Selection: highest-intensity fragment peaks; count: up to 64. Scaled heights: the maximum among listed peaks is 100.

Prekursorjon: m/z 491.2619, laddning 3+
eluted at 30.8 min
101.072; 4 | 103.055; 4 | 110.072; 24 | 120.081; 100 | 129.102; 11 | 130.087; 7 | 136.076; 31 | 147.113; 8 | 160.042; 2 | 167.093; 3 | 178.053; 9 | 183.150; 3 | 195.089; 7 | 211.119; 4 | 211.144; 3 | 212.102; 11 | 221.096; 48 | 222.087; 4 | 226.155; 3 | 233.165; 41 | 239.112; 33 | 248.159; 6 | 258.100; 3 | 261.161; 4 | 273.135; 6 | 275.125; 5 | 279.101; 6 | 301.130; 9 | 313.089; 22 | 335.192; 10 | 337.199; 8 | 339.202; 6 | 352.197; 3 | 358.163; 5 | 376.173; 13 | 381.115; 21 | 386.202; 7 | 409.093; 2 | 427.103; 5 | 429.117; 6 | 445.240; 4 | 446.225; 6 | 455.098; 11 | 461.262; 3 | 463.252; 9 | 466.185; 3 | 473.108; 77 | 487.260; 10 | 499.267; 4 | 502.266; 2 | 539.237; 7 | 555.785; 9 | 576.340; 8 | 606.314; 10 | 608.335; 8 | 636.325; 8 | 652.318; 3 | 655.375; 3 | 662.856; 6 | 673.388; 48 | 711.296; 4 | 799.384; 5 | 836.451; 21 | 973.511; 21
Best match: FITHHYPLQSTK
Confidence in the match: confident
Monoisotopic mass: 1470.7619 Da
Share of listed intensity explained: 67%
Bonds covered: 11 of 11
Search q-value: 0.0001
Precursor neutral mass: 1470.764 Da
Order not fixed by the main ion series: none
Annotated peaks: 120.081 -> Imm-F; 673.388 -> y6; 233.165 -> a2; 239.112 -> int. TH; 136.076 -> Imm-Y; 110.072 -> Imm-H; 973.511 -> y8; 836.451 -> y7; 376.173 -> int. THH; 129.102 -> y1-H2O; 487.260 -> y8++; 606.314 -> y10++; 335.192 -> y3; 301.130 -> int. HY; 463.252 -> y4; 555.785 -> y9++; 147.113 -> y1; 608.335 -> a5; 576.340 -> y5; 337.199 -> y6++; 636.325 -> b5; 130.087 -> y1-NH3; 539.237 -> int. THHY; 339.202 -> int. PLQ; 446.225 -> y4-NH3; 273.135 -> int. HY-CO; 662.856 -> y11++; 248.159 -> y2; 358.163 -> int. THH-H2O; 275.125 -> int. HH; 799.384 -> b6; 445.240 -> y4-H2O; 499.267 -> b4; 261.161 -> b2; 211.119 -> int. TH-CO; 101.072 -> Imm-Q; 211.144 -> int. PL; 655.375 -> y6-H2O; 183.150 -> int. PL-CO; 352.197 -> int. ITH; 502.266 -> int. YPLQ

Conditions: Digestion: trypsin. The fragmentation method was HCD, and the measurements were made on Q Exactive.